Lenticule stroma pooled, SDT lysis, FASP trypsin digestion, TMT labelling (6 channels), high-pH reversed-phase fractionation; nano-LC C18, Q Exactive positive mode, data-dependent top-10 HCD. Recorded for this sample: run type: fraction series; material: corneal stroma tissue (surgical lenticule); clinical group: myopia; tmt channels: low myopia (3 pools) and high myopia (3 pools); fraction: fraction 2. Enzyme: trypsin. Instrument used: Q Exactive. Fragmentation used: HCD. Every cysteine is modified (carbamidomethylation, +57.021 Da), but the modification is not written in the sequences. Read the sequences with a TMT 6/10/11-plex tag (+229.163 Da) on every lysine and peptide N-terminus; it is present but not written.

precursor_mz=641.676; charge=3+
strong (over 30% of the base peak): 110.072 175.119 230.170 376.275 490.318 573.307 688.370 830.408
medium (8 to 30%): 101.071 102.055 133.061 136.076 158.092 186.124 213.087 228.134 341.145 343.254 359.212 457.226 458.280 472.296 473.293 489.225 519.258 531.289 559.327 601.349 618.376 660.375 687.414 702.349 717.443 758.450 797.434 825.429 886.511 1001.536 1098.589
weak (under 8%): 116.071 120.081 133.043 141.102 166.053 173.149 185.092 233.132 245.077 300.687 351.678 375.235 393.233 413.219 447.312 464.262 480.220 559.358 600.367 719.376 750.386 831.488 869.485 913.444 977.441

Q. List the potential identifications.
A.
1) LESEHPDQAQAILSR (99%)

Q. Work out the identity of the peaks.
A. 101.071 Imm-Q; 102.055 Imm-E; 110.072 Imm-H; 158.092 y1-NH3; 175.119 y1; 230.170 whole tag; 341.145 int. PDQ; 343.254 b1; 375.235 y3; 413.219 b5^2; 472.296 b2; 519.258 b7^2; 559.327 b3; 559.358 y5; 660.375 a4; 687.414 y6; 688.370 b4; 758.450 y7; 797.434 a5; 825.429 b5; 869.485 y8-NH3; 886.511 y8; 1001.536 y9; 1098.589 y10

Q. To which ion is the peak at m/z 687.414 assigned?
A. m/z 687.414 corresponds to y6, i.e. the last 6 residues (QAILSR), charge 1+.